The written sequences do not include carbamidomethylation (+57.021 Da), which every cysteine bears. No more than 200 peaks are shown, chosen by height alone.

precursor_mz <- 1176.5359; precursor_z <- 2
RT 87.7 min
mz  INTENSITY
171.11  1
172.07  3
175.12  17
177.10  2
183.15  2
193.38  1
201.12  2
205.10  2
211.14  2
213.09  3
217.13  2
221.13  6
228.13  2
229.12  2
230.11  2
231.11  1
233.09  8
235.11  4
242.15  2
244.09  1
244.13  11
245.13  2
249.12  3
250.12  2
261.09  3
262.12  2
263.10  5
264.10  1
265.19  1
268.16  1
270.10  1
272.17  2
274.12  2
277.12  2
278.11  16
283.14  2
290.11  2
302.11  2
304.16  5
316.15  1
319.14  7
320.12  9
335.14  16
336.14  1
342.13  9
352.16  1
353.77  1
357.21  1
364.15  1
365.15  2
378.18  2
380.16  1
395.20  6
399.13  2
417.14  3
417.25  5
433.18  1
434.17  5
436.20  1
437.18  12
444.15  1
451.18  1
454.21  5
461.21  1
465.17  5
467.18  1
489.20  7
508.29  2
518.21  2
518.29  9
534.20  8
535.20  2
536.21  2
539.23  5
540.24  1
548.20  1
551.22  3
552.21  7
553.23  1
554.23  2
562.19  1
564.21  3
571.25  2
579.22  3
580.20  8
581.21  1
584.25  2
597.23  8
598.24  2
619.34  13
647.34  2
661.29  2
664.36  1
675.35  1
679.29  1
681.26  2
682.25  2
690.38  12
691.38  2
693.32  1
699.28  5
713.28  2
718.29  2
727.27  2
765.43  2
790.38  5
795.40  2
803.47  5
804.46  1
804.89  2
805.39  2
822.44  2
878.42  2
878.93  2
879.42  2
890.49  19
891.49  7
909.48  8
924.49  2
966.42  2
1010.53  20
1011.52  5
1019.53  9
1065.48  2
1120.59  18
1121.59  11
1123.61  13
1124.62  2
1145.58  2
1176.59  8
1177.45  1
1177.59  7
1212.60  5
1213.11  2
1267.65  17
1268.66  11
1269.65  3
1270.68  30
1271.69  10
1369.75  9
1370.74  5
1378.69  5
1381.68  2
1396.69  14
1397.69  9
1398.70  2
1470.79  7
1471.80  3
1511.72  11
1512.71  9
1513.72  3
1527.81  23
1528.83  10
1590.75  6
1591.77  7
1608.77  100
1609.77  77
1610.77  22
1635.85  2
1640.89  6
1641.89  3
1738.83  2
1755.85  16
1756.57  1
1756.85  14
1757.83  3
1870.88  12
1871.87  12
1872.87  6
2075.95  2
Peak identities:
172.07 → internal NG
175.12 → y1
177.10 → internal GF-CO
201.12 → internal SL
205.10 → internal GF
213.09 → internal PD
221.13 → internal FT-CO
231.11 → internal FT-H2O
235.11 → internal FD-CO
249.12 → internal FT
250.12 → a2
261.09 → b2-NH3
263.10 → internal FD
264.10 → internal FD M+1
277.12 → internal EF
278.11 → b2
304.16 → y2
319.14 → internal NGF
320.12 → internal GFD
335.14 → b3
336.14 → b3 M+1
342.13 → internal PDE
417.25 → y3
434.17 → internal NGFD
489.20 → internal FPDE
518.29 → y4
579.22 → b5-H2O
580.20 → b5-NH3
581.21 → b5-NH3 M+1
597.23 → b5
619.34 → y5
690.38 → y6
691.38 → y6 M+1
727.27 → b6-NH3
803.47 → y7
804.89 → y14(2+)
805.39 → y14(2+) M+1
878.42 → y15(2+)
878.93 → y15(2+) M+1
879.42 → y15(2+) M+2
890.49 → y8
891.49 → y8 M+1
1019.53 → y9
1120.59 → y10
1121.59 → y10 M+1
1267.65 → y11
1268.66 → y11 M+1
1269.65 → y11 M+2
1378.69 → y12-H2O
1396.69 → y12
1397.69 → y12 M+1
1398.70 → y12 M+2
1511.72 → y13
1512.71 → y13 M+1
1513.72 → y13 M+2
1590.75 → y14-H2O
1608.77 → y14
1609.77 → y14 M+1
1610.77 → y14 M+2
1738.83 → y15-NH3
1755.85 → y15
1756.85 → y15 M+1
1870.88 → y16
Call: YNGFDFPDEFTESLATTLER [almost certain, 99%]
Modified residues: none
Error: -0.9 ppm
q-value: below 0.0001
Taxon: Phaeodactylum tricornutum
Precursor neutral mass: 2351.057 Da

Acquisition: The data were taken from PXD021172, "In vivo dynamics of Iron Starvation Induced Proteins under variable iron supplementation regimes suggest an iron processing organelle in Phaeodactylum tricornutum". Sampled organism(s): Phaeodactylum tricornutum. Recorded for this sample: material: cells. The proteins were cleaved with trypsin. MS instrument: Q Exactive Plus.